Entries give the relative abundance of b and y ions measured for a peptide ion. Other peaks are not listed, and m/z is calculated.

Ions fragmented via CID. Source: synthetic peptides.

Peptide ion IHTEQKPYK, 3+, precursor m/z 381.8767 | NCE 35
- 147.113 (12) = y1
- 176.603 (4) = b3++
- 204.118 (3) = y3++
- 241.124 (9) = b4++
- 251.150 (39) = b2
- 268.166 (7) = y4++
- 305.153 (10) = b5++
- 310.176 (9) = y2
- 332.195 (32) = y5++
- 369.201 (61) = b6++
- 407.229 (50) = y3
- 447.240 (100) = y7++
- 481.241 (25) = b4
- 499.259 (20) = b8++
- 515.769 (66) = y8++
- 535.324 (12) = y4
- 609.299 (7) = b5
- 663.382 (4) = y5
- 792.425 (1) = y6
- 893.473 (1) = y7

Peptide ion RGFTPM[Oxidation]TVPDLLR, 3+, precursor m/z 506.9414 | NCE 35
- 175.119 (1) = y1
- 201.147 (1) = y3++
- 280.153 (1) = b5++
- 288.203 (1) = y2
- 307.187 (11) = y5++
- 353.671 (2) = b6++
- 356.721 (1) = y6++
- 361.198 (1) = b3
- 401.287 (1) = y3
- 404.195 (4) = b7++
- 407.245 (1) = y7++
- 453.729 (36) = b8++
- 462.246 (2) = b4
- 480.763 (1) = y8++
- 502.255 (1) = b9++
- 516.314 (1) = y4
- 529.289 (2) = y9++
- 559.299 (1) = b5
- 613.367 (100) = y5
- 616.311 (1) = b11++
- 653.347 (1) = y11++
- 672.853 (1) = b12++
- 706.334 (1) = b6
- 712.435 (1) = y6
- 807.382 (2) = b7
- 813.483 (3) = y7
- 906.450 (4) = b8
- 960.518 (1) = y8

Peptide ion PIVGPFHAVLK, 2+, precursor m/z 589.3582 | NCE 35
- 211.144 (25) = b2
- 260.197 (8) = y2
- 284.184 (1) = y5++
- 310.213 (16) = b3
- 359.265 (3) = y3
- 367.234 (9) = b4
- 406.245 (8) = y7++
- 410.229 (3) = b8++
- 430.302 (5) = y4
- 434.756 (8) = y8++
- 459.763 (8) = b9++
- 464.287 (1) = b5
- 484.290 (100) = y9++
- 516.305 (8) = b10++
- 540.832 (17) = y10++
- 567.361 (8) = y5
- 611.355 (3) = b6
- 714.430 (1) = y6
- 748.414 (5) = b7
- 811.482 (42) = y7
- 819.451 (4) = b8
- 868.504 (89) = y8
- 918.520 (15) = b9
- 967.572 (99) = y9
- 1031.604 (15) = b10
- 1080.656 (3) = y10

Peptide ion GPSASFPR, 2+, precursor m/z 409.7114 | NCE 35
- 155.081 (22) = b2
- 175.119 (4) = y1
- 242.114 (14) = b3
- 253.640 (1) = y4++
- 272.172 (23) = y2
- 289.158 (1) = y5++
- 313.151 (23) = b4
- 332.674 (6) = y6++
- 381.201 (12) = y7++
- 419.240 (39) = y3
- 506.272 (100) = y4
- 547.251 (7) = b6
- 577.309 (38) = y5
- 644.304 (2) = b7
- 664.341 (63) = y6
- 761.394 (1) = y7

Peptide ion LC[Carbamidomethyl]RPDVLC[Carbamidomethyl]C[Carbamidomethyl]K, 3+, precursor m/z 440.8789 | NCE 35
- 147.113 (1) = y1
- 215.615 (1) = b3++
- 234.091 (1) = y3++
- 264.142 (1) = b4++
- 274.122 (3) = b2
- 290.633 (6) = y4++
- 307.143 (2) = y2
- 321.655 (15) = b5++
- 340.167 (1) = y5++
- 371.189 (12) = b6++
- 397.680 (1) = y6++
- 427.731 (10) = b7++
- 430.223 (2) = b3
- 446.207 (1) = y7++
- 467.174 (23) = y3
- 507.747 (1) = b8++
- 524.257 (24) = y8++
- 527.276 (1) = b4
- 580.258 (16) = y4
- 587.762 (1) = b9++
- 604.273 (100) = y9++
- 642.303 (5) = b5
- 679.327 (5) = y5
- 741.371 (11) = b6
- 794.354 (1) = y6
- 854.455 (1) = b7
- 891.406 (1) = y7
- 1014.486 (1) = b8
- 1047.507 (1) = y8

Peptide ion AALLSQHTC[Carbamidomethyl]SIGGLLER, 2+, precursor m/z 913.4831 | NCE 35
- 304.162 (4) = y2
- 369.250 (7) = b4
- 411.727 (4) = b8++
- 417.246 (15) = y3
- 422.748 (3) = y8++
- 456.282 (10) = b5
- 530.330 (7) = y4
- 535.258 (4) = b10++
- 553.287 (5) = y10++
- 584.340 (11) = b6
- 587.351 (25) = y5
- 620.311 (3) = b12++
- 621.817 (10) = y11++
- 644.373 (80) = y6
- 685.846 (15) = y12++
- 705.364 (5) = b14++
- 721.399 (35) = b7
- 729.362 (47) = y13++
- 757.457 (20) = y7
- 761.906 (3) = b15++
- 785.904 (30) = y14++
- 822.447 (26) = b8
- 826.427 (20) = b16++
- 842.446 (23) = y15++
- 844.489 (37) = y8
- 982.477 (18) = b9
- 1004.519 (50) = y9
- 1069.510 (23) = b10
- 1105.567 (98) = y10
- 1182.594 (21) = b11
- 1239.615 (20) = b12
- 1242.626 (100) = y11
- 1296.636 (16) = b13
- 1370.685 (19) = y12
- 1409.721 (21) = b14
- 1457.717 (47) = y13
- 1522.805 (9) = b15
- 1570.801 (2) = y14
- 1651.847 (19) = b16

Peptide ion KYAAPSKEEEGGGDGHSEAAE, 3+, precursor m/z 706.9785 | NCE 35
- 219.098 (3) = y2
- 290.135 (2) = y3
- 292.166 (3) = b2
- 350.648 (1) = y7++
- 363.203 (4) = b3
- 373.713 (1) = b7++
- 419.177 (1) = y4
- 434.240 (19) = b4
- 436.673 (1) = y9++
- 438.235 (2) = b8++
- 465.183 (1) = y10++
- 502.756 (6) = b9++
- 506.209 (4) = y5
- 531.293 (2) = b5
- 558.215 (3) = y12++
- 567.277 (12) = b10++
- 595.788 (4) = b11++
- 618.325 (3) = b6
- 622.737 (6) = y13++
- 624.299 (3) = b12++
- 687.258 (2) = y14++
- 700.290 (8) = y7
- 710.323 (1) = b14++
- 738.834 (3) = b15++
- 746.420 (3) = b7
- 751.305 (2) = y15++
- 794.822 (3) = y16++
- 807.363 (29) = b16++
- 815.317 (2) = y8
- 843.348 (60) = y17++
- 850.879 (15) = b17++
- 872.338 (5) = y9
- 875.462 (2) = b8
- 878.866 (24) = y18++
- 914.385 (63) = y19++
- 915.400 (36) = b18++
- 929.360 (7) = y10
- 950.919 (34) = b19++
- 986.381 (100) = y11
- 986.438 (100) = b20++
- 1004.505 (2) = b9
- 1115.424 (7) = y12
- 1133.547 (2) = b10
- 1190.569 (1) = b11
- 1244.466 (1) = y13
- 1373.509 (1) = y14
- 1419.639 (1) = b14
- 1501.604 (1) = y15
- 1685.688 (1) = y17

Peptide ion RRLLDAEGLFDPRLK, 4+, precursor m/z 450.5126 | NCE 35
- 139.438 (1) = y3+++
- 147.113 (1) = y1
- 157.108 (1) = b2++
- 180.464 (1) = b4+++
- 208.653 (1) = y3++
- 210.131 (1) = y5+++
- 213.650 (1) = b3++
- 242.485 (1) = b6+++
- 257.179 (50) = y4++
- 259.154 (1) = y6+++
- 260.197 (1) = y2
- 270.192 (1) = b4++
- 285.500 (1) = b7+++
- 304.507 (1) = b8+++
- 313.210 (1) = b2
- 314.692 (1) = y5++
- 315.855 (1) = y8+++
- 327.706 (3) = b5++
- 342.201 (1) = b9+++
- 363.224 (1) = b6++
- 382.549 (1) = y10+++
- 388.227 (1) = y6++
- 391.224 (1) = b10+++
- 416.298 (1) = y3
- 420.891 (1) = y11+++
- 426.294 (1) = b3
- 427.746 (2) = b7++
- 429.567 (1) = b11+++
- 456.257 (3) = b8++
- 473.279 (1) = y8++
- 496.280 (1) = y13+++
- 512.799 (8) = b9++
- 513.351 (14) = y4
- 537.801 (1) = y9++
- 539.378 (1) = b4
- 551.646 (1) = b14+++
- 573.319 (1) = y10++
- 586.333 (2) = b10++
- 628.378 (1) = y5
- 630.833 (1) = y11++
- 643.846 (100) = b11++
- 654.405 (1) = b5
- 687.375 (1) = y12++
- 725.442 (1) = b6
- 770.423 (1) = b13++
- 775.446 (1) = y6
- 821.967 (1) = y14++
- 826.965 (1) = b14++
- 854.484 (1) = b7
- 888.530 (1) = y7
- 911.506 (1) = b8
- 945.552 (1) = y8
- 1024.590 (1) = b9

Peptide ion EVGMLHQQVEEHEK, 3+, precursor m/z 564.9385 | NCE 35
- 207.111 (1) = y3++
- 229.118 (2) = b2
- 271.632 (1) = y4++
- 276.155 (2) = y2
- 286.140 (1) = b3
- 334.165 (1) = b6++
- 336.153 (2) = y5++
- 385.688 (3) = y6++
- 398.195 (5) = b7++
- 413.214 (2) = y3
- 417.180 (1) = b4
- 449.717 (1) = y7++
- 462.224 (1) = b8++
- 513.746 (3) = y8++
- 530.264 (1) = b5
- 542.257 (5) = y4
- 576.279 (1) = b10++
- 582.276 (15) = y9++
- 638.818 (100) = y10++
- 640.801 (2) = b11++
- 667.323 (1) = b6
- 671.299 (24) = y5
- 704.338 (2) = y11++
- 709.330 (1) = b12++
- 732.849 (53) = y12++
- 770.368 (9) = y6
- 773.851 (3) = b13++
- 782.383 (1) = y13++
- 795.382 (1) = b7
- 898.427 (1) = y7
- 923.440 (1) = b8
- 1022.509 (1) = b9
- 1026.485 (1) = y8
- 1163.544 (1) = y9

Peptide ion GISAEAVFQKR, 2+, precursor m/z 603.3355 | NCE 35
- 171.113 (1) = b2
- 175.119 (3) = y1
- 258.145 (4) = b3
- 303.214 (6) = y2
- 329.182 (1) = b4
- 339.208 (2) = y5++
- 374.727 (7) = y6++
- 431.272 (14) = y3
- 439.248 (9) = y7++
- 458.225 (6) = b5
- 474.767 (21) = y8++
- 516.280 (1) = b10++
- 518.283 (100) = y9++
- 529.262 (5) = b6
- 574.825 (3) = y10++
- 578.341 (53) = y4
- 628.330 (6) = b7
- 677.409 (44) = y5
- 748.446 (61) = y6
- 775.398 (2) = b8
- 877.489 (33) = y7
- 903.457 (2) = b9
- 948.526 (10) = y8
- 1031.552 (2) = b10
- 1035.558 (22) = y9

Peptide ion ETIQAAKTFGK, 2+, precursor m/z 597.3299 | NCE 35
- 204.134 (11) = y2
- 231.098 (5) = b2
- 290.676 (1) = y5++
- 326.195 (19) = y6++
- 344.182 (2) = b3
- 351.203 (15) = y3
- 361.713 (1) = y7++
- 422.232 (1) = b8++
- 425.743 (18) = y8++
- 452.250 (38) = y4
- 472.240 (4) = b4
- 482.285 (69) = y9++
- 495.766 (1) = b9++
- 524.277 (2) = b10++
- 532.809 (34) = y10++
- 543.277 (5) = b5
- 580.345 (31) = y5
- 614.314 (5) = b6
- 651.382 (63) = y6
- 722.420 (100) = y7
- 742.409 (3) = b7
- 843.457 (6) = b8
- 850.478 (51) = y8
- 963.562 (15) = y9
- 990.525 (7) = b9
- 1047.547 (8) = b10
- 1064.610 (1) = y10

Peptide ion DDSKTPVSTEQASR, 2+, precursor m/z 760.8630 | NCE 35
- 231.061 (1) = b2
- 262.151 (1) = y2
- 318.093 (1) = b3
- 333.188 (1) = y3
- 439.222 (1) = y8++
- 446.188 (5) = b4
- 461.247 (2) = y4
- 466.222 (1) = b9++
- 487.749 (1) = y9++
- 538.273 (3) = y10++
- 547.236 (25) = b5
- 590.289 (2) = y5
- 594.773 (1) = b11++
- 602.320 (4) = y11++
- 630.291 (1) = b12++
- 644.289 (1) = b6
- 645.836 (45) = y12++
- 673.807 (1) = b13++
- 691.337 (3) = y6
- 703.350 (11) = y13++
- 743.357 (5) = b7
- 778.369 (12) = y7
- 830.389 (1) = b8
- 877.437 (2) = y8
- 931.437 (1) = b9
- 974.490 (100) = y9
- 1060.479 (1) = b10
- 1075.538 (30) = y10
- 1188.538 (1) = b11
- 1203.633 (1) = y11
- 1259.575 (1) = b12
- 1290.665 (1) = y12
- 1346.607 (1) = b13

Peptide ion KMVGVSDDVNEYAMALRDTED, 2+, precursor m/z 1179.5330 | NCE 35
- 359.211 (9) = b3
- 364.135 (1) = y3
- 416.233 (3) = b4
- 479.162 (1) = y4
- 515.301 (25) = b5
- 523.253 (2) = b10++
- 602.333 (7) = b6
- 635.263 (32) = y5
- 657.288 (3) = y11++
- 669.306 (2) = b12++
- 714.309 (6) = y12++
- 717.360 (36) = b7
- 748.347 (33) = y6
- 770.345 (4) = b14++
- 819.384 (57) = y7
- 821.357 (5) = y14++
- 832.387 (43) = b8
- 862.405 (6) = b16++
- 878.870 (4) = y15++
- 922.386 (3) = y16++
- 931.455 (22) = b9
- 940.456 (16) = b17++
- 950.425 (57) = y8
- 997.969 (84) = b18++
- 1000.431 (8) = y18++
- 1021.462 (60) = y9
- 1045.498 (14) = b10
- 1048.493 (22) = b19++
- 1049.965 (16) = y19++
- 1113.014 (100) = b20++
- 1115.486 (43) = y20++
- 1184.525 (29) = y10
- 1313.568 (27) = y11
- 1337.604 (17) = b12
- 1408.641 (20) = b13
- 1427.611 (63) = y12
- 1526.679 (80) = y13
- 1539.682 (25) = b14
- 1610.719 (17) = b15
- 1641.706 (66) = y14
- 1723.803 (16) = b16
- 1756.733 (20) = y15
- 1843.765 (71) = y16
- 1879.904 (1) = b17
- 1942.833 (9) = y17
- 1999.855 (32) = y18